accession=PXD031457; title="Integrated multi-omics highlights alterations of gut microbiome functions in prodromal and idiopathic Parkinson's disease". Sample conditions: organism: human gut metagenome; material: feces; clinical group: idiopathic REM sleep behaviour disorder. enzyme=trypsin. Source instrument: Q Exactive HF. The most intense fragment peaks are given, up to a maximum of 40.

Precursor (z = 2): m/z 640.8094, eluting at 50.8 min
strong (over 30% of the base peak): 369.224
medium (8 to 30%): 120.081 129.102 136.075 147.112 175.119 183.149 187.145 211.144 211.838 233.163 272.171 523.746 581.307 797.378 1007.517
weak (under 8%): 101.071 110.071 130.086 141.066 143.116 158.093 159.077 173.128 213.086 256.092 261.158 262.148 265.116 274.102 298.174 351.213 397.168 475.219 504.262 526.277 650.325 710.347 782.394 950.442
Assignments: b2-H2O (141.066) | y1-NH3 (158.093) | b2 (159.077) | y1 (175.119) | internal PL-CO (183.149) | internal PL (211.144) | internal DP (213.086) | b3-H2O (256.092) | y2 (272.171) | b3 (274.102) | internal PLS (298.174) | y3-H2O (351.213) | y3 (369.224) | y9^2 (504.262) | y5 (581.307) | y6 (710.347) | y9 (1007.517)
Candidate sequences:
- ASDPLSEPDPPR (firm)
Mods: none
Precursor mass error: -0.2 ppm
Matched intensity: 57%
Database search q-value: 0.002
Measured neutral mass: 1279.604 Da
Order not fixed by the main ion series: A1-S2, P4-S6, P8-D9